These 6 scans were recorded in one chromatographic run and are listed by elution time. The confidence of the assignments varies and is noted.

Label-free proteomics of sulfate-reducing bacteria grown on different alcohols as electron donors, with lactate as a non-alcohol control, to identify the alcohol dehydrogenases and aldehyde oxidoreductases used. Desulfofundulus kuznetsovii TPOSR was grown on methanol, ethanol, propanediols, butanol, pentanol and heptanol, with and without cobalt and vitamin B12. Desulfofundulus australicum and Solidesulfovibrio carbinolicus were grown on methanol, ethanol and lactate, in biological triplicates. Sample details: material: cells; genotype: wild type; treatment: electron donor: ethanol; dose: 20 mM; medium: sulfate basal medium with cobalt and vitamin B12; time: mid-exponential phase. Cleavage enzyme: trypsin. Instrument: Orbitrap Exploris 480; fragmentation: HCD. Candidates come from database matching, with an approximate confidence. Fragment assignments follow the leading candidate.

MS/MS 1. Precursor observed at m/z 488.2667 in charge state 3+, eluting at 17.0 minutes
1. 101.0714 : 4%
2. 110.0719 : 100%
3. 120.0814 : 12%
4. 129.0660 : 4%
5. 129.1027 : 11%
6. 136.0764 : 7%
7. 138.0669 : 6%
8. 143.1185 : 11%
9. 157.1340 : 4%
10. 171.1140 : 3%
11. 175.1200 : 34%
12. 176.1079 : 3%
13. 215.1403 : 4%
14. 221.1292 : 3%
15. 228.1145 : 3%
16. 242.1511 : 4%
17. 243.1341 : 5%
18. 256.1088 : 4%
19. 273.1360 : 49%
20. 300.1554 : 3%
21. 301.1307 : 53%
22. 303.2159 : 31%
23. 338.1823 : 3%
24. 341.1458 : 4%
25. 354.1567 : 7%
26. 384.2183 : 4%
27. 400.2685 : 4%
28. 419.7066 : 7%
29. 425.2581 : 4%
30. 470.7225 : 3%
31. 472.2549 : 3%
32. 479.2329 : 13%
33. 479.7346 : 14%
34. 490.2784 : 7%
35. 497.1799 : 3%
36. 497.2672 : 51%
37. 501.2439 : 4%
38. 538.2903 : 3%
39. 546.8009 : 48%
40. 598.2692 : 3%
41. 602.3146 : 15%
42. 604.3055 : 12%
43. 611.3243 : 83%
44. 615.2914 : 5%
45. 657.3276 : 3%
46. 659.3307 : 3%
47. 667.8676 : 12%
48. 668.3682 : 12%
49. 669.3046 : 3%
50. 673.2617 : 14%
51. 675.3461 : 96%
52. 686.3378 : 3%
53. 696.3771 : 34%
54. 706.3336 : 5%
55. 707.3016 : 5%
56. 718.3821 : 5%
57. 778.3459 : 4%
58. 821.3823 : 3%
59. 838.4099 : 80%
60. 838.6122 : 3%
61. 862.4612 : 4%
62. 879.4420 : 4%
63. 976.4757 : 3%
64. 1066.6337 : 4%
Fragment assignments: nothing assigned
Best candidate: unknown

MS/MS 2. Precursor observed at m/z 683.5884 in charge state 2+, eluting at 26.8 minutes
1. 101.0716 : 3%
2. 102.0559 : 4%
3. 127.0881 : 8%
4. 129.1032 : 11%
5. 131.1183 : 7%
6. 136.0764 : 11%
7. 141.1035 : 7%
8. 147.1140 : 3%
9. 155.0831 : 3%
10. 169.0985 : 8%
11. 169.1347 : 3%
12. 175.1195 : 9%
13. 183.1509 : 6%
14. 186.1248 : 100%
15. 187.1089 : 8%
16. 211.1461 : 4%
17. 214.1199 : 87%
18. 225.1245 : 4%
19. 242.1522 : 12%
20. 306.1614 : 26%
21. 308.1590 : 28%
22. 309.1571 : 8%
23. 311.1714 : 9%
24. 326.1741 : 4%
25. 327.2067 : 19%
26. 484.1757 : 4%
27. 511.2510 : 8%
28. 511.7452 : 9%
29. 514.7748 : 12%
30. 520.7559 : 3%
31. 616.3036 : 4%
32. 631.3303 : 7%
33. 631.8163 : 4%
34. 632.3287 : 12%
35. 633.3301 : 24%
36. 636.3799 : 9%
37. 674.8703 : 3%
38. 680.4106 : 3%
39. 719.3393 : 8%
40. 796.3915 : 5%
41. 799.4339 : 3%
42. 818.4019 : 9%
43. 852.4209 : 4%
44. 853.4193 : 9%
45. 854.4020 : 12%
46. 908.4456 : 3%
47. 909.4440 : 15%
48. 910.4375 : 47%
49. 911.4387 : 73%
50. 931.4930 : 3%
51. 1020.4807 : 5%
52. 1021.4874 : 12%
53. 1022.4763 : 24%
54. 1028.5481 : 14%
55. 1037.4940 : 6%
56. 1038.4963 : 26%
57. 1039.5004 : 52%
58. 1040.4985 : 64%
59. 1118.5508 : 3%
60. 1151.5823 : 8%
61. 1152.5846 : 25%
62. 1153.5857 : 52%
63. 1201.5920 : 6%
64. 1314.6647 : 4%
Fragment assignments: nothing assigned
Best candidate: unknown

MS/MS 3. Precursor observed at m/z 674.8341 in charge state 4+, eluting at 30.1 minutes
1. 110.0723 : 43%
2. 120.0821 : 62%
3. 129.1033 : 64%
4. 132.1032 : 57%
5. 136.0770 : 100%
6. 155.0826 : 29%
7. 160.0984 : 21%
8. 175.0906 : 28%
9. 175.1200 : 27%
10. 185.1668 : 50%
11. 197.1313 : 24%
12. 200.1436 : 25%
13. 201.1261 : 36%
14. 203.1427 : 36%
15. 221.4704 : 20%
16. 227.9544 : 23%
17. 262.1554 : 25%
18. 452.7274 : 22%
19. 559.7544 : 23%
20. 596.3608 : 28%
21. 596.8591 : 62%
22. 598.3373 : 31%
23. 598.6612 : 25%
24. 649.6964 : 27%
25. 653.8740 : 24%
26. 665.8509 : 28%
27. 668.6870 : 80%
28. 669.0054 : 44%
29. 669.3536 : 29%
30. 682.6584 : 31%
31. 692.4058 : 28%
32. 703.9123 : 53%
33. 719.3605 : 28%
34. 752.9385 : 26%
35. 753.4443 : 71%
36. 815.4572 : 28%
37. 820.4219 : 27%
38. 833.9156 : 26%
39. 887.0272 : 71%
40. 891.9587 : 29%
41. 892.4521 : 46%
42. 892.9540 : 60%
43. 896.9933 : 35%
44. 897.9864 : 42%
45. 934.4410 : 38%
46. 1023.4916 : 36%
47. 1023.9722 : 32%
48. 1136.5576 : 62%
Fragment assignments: nothing assigned
Best candidate: no peptide assigned

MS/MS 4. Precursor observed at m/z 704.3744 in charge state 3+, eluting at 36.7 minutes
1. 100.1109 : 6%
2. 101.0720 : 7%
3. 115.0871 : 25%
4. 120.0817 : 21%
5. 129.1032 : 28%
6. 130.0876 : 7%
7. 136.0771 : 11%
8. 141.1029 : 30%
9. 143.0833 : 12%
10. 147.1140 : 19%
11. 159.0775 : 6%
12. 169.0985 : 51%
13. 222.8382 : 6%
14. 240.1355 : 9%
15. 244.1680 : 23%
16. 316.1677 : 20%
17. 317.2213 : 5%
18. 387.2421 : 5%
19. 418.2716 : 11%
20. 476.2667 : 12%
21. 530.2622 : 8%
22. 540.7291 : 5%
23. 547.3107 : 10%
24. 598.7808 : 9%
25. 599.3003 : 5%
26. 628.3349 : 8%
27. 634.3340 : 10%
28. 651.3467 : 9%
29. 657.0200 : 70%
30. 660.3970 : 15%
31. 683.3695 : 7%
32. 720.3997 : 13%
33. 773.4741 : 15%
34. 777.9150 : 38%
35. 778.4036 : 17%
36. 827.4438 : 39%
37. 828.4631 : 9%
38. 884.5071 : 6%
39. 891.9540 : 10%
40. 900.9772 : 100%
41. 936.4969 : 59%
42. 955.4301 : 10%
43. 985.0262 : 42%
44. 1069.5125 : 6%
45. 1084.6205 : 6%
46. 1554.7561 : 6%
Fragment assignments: nothing assigned
Best candidate: no reliable match

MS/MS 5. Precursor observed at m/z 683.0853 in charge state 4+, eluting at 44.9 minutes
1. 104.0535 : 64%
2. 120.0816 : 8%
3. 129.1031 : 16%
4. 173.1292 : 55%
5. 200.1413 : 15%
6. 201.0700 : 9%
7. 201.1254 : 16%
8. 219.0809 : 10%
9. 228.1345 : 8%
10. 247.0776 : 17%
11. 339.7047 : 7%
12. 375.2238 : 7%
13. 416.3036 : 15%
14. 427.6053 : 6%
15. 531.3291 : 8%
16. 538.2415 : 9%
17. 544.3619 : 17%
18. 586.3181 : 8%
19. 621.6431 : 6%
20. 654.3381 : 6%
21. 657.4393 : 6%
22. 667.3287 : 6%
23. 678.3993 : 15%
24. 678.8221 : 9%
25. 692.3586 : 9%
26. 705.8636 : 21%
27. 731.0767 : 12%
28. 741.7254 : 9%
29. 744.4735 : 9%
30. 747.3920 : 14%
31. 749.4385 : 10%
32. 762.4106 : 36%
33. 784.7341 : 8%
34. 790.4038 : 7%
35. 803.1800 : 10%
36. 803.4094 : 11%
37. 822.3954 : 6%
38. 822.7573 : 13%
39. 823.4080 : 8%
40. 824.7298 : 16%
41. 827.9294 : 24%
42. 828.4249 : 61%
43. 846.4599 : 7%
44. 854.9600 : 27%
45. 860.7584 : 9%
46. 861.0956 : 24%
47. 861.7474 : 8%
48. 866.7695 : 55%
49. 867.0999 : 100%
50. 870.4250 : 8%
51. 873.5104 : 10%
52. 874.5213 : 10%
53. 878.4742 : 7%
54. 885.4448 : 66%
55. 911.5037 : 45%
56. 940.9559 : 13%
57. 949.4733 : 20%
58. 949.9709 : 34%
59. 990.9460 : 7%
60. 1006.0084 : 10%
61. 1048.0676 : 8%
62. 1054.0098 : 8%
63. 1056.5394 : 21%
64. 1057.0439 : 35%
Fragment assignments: nothing assigned
Best candidate: unidentified

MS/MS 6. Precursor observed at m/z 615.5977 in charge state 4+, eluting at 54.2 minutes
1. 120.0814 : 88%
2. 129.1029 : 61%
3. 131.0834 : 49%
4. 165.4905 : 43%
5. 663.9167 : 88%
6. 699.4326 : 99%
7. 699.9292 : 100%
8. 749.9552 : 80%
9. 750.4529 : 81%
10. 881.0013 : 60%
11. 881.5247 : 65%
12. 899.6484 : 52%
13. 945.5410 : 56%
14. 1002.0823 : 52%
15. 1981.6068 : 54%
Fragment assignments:
663.9167 y(12)^2
699.4326 y(13)^2 +A
749.9552 y(14)^2 +T
881.0013 y(16)^2 +DF
129.1029 y(1)-H2O
131.0834 a(2)
120.0814 immonium F
699.9292 y(13)^2 iso1
750.4529 y(14)^2 iso1
Best candidate: ASAVELQDFTAAIERIVAGLEKK, 0.60